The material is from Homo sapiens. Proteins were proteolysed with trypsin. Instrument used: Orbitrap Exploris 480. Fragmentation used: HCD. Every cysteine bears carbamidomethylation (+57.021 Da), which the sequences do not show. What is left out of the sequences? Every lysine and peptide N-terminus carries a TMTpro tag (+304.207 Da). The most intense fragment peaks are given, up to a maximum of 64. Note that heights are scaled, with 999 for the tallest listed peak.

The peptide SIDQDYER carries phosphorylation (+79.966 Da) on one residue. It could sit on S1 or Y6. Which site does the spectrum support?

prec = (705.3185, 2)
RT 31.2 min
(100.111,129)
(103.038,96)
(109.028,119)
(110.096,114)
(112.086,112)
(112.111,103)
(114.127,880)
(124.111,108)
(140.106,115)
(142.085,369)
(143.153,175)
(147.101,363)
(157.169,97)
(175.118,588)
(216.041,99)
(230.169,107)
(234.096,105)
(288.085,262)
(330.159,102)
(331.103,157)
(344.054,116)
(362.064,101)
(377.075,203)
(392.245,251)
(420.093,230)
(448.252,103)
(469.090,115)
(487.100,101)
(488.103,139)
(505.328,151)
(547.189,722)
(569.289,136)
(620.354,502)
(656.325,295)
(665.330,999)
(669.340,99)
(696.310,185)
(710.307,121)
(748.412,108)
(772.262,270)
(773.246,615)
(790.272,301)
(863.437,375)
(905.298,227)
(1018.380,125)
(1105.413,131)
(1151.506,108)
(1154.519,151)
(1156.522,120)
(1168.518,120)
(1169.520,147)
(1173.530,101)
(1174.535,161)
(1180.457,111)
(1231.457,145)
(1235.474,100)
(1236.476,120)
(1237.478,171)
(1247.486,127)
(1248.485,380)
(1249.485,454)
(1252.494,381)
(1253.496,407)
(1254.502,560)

y3 at 547.189, b3 at 620.354 and b5 at 863.437: consistent with Y6, not with S1. The modification lies on Y6, hence SIDQDY(ph)ER.

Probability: 0.99
Matched peaks: 175.118: y1 | 547.189: y3 | 790.272: y5 | 905.298: y6 | 1018.380: y7 | 392.245: b1 | 505.328: b2 | 620.354: b3 | 748.412: b4 | 863.437: b5 | 772.262: y5-H2O | 773.246: y5-NH3 | 656.325: prec-H3PO4++ | 696.310: prec-H2O++ | 488.103: int(DY(ph)E) | 112.086: imm R-NH3 | 216.041: imm Y(ph)